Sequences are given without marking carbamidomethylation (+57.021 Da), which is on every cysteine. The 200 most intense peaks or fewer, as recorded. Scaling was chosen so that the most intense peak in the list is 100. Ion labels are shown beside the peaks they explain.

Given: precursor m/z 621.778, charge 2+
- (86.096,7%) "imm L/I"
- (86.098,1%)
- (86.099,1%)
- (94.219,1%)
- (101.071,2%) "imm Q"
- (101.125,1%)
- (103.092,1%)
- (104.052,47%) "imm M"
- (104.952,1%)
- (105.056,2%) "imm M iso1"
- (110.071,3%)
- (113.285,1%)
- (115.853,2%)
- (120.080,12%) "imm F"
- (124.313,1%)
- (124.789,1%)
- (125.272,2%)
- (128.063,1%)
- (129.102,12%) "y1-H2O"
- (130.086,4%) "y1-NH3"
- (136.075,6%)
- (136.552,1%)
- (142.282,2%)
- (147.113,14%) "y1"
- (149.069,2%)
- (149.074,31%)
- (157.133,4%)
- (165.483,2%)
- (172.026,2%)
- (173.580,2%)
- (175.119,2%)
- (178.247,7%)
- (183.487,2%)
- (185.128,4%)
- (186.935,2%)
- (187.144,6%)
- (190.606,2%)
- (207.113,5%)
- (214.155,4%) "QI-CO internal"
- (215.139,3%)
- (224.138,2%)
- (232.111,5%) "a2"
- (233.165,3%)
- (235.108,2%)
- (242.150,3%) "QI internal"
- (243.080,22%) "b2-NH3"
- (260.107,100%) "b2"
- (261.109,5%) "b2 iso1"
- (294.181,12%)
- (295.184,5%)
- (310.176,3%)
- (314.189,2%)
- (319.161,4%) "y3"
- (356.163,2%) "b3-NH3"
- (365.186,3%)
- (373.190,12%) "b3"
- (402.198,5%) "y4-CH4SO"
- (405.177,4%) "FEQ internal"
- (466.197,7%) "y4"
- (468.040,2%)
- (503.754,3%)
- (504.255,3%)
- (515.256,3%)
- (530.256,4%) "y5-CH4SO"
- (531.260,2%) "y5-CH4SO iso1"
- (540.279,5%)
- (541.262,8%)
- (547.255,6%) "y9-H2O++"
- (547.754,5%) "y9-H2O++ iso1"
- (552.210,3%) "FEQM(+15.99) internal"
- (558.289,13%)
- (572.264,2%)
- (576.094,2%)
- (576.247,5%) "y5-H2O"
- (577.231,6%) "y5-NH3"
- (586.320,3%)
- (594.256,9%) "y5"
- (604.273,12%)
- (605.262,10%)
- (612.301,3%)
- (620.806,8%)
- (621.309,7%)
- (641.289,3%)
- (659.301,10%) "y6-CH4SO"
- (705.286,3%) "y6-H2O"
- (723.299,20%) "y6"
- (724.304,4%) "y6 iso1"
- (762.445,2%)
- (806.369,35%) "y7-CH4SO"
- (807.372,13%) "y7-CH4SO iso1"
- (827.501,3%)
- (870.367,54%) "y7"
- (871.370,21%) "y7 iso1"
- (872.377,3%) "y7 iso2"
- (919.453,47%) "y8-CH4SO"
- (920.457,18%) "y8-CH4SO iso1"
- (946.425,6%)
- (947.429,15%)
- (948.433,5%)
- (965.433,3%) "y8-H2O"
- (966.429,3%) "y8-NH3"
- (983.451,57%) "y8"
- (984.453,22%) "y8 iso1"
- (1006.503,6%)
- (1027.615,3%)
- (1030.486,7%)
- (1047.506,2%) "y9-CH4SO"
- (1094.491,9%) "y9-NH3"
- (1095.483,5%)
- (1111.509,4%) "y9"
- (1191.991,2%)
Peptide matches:
#1 MQIFEQM(+15.99)GDK - very strong, 99%
Share of listed intensity explained: 70%; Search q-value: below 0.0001; Measured neutral mass: 1241.541 Da; Residues whose order the peaks leave open: G8-D9

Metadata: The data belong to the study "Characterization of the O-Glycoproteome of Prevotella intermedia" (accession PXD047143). Organism(s): Prevotella intermedia ATCC 25611 = DSM 20706. Conditions of this sample: strain: ATCC 25611. Digested with trypsin. These spectra were measured on Orbitrap Fusion Lumos.